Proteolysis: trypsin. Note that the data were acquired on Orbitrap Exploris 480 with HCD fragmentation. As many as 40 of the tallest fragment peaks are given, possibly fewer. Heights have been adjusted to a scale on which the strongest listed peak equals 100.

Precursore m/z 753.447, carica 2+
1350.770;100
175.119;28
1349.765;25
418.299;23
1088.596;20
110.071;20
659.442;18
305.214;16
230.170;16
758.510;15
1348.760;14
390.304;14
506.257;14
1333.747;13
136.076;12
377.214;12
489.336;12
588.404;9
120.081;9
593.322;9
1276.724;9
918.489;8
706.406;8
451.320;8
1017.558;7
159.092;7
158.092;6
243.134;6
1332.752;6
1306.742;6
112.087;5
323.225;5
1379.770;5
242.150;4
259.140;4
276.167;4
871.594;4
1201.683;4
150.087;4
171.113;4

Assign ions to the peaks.
imm R-NH3 (112.087), y1-NH3 (158.092), y1 (175.119), int AVA (242.150), y2-NH3 (259.140), y2 (276.167), intact tag (305.214), y3 (377.214), a1 (390.304), b1 (418.299), b2 (489.336), y4 (506.257), b3 (588.404), b4 (659.442), b5 (758.510), b6 (871.594), y8 (918.489), y9 (1017.558), y10 (1088.596)

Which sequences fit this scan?
(+304.21)-IAVAVLEETTR (very high, 99%)

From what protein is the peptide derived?
RANBP2-like and GRIP domain-containing protein 1 (RGPD1, P0DJD0), residues 1476 to 1486; the same sequence is also encoded elsewhere (other genes: 4).

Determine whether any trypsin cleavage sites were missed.
No.

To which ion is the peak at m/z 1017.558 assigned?
The peak at m/z 1017.558 is the ion y9, which here means the last 9 residues (VAVLEETTR), charge 1+.